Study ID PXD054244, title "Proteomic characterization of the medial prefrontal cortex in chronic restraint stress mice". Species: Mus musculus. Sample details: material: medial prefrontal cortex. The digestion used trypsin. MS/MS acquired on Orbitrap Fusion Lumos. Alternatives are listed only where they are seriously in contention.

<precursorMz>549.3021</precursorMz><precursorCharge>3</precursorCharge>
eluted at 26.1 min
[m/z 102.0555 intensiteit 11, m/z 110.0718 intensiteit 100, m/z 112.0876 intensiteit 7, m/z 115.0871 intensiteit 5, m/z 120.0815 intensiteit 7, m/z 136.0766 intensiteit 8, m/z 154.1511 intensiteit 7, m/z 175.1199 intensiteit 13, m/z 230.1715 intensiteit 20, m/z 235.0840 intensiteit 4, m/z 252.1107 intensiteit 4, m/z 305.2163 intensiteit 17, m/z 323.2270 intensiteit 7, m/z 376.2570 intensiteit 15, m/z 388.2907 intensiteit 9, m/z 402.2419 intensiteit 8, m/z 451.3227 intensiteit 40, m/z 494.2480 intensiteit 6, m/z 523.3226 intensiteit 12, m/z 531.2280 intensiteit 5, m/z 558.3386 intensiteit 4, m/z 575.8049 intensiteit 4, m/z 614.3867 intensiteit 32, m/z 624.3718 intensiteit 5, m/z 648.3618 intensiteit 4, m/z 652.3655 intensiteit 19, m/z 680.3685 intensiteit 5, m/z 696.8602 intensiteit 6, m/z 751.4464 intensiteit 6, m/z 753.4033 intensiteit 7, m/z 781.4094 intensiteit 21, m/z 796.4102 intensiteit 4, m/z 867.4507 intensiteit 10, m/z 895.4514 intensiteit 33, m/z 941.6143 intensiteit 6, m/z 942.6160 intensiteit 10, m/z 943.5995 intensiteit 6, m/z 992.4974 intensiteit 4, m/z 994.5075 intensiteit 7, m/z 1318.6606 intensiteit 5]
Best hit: [+304.2071]-AFEENHYK[+304.2071] (confidence 0.99)
Modified residues: a TMTpro tag on the N-terminus and a TMTpro tag on K8; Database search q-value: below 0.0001; Protein's organism: Mus musculus; Neutral mass: 1644.884 Da; Residues the ladder does not order: none
Ion assignments: imm(E) 102.06, imm(H) 110.07, imm(F) 120.08, imm(Y) 136.08, internal-NH 252.11, cleaved tag 305.22, b1 376.26, y1 451.32, b2 523.32, y2 614.39, a3 624.37, b3 652.37, y3 751.45, b4 781.41, b5 895.45